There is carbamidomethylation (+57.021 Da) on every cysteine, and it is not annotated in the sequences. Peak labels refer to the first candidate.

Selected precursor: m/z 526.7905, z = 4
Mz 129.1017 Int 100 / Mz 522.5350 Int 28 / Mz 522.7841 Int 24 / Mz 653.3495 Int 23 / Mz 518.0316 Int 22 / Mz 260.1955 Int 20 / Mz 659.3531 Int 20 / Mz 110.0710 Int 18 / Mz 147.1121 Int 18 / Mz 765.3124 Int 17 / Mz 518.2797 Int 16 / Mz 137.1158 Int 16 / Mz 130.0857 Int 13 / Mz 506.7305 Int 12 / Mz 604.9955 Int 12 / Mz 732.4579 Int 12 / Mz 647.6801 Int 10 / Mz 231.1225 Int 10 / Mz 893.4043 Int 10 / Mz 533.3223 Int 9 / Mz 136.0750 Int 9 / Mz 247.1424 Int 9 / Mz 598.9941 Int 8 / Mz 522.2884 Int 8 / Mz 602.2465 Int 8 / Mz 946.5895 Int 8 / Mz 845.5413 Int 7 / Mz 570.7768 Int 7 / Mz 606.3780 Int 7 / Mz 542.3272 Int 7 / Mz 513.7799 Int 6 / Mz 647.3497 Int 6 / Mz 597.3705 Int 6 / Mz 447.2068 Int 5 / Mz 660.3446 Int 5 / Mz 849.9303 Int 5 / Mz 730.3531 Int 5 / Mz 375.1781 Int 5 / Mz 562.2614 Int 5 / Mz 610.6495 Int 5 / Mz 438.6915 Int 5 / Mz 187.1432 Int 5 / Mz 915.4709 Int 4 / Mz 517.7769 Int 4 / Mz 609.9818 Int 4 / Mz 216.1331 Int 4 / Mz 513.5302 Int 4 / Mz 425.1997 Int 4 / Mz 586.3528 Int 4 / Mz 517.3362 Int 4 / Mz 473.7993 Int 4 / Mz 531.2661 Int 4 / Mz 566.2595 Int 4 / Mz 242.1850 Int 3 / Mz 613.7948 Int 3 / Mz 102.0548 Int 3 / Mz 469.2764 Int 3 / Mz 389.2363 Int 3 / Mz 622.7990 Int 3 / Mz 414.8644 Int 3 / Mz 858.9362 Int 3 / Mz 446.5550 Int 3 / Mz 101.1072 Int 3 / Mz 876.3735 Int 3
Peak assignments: 147.1121 = y(1) +K, 260.1955 = y(2) +L, 389.2363 = y(3) +E, 517.3362 = y(4) +K, 732.4579 = y(6) +SK, 845.5413 = y(7) +L, 946.5895 = y(8) +T, 473.7993 = y(8)++, 542.3272 = y(9)++ +H, 606.3780 = y(10)++ +K, 604.9955 = y(16)+++, 659.3531 = y(17)+++ +Y, 893.4043 = b(8), 447.2068 = b(8)++, 653.3495 = b(17)+++, 129.1017 = y(1)-H2O, 130.0857 = y(1)-NH3, 242.1850 = y(2)-H2O, 533.3223 = y(9)-H2O++, 597.3705 = y(10)-H2O++, 876.3735 = b(8)-NH3, 438.6915 = b(8)-NH3++, 570.7768 = b(10)-H2O++, 101.1072 = a(1), 522.2884 = p-H2O++++, 522.5350 = p-NH3++++, 216.1331 = internal-SK, 102.0548 = imm E, 110.0710 = imm H, 136.0750 = imm Y, 522.7841 = p-NH3++++ iso1
Call: KYSGREGDKHTLSKKELK
Certainty: 99%
Formula: C91H154N28O29
Theoretical neutral mass: 2103.1437 Da
Intensity explained: 64%
Species: Homo sapiens
Observed mass: 2103.133 Da
Residues whose order the peaks leave open: S3-D8, S13-K14

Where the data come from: Organism of origin: Homo sapiens. Recorded for this sample: material: cell lysate; method: SILAC, Q Exactive; silac pair: MCF-10A vs MCF-7. Fragmentation technique: HCD.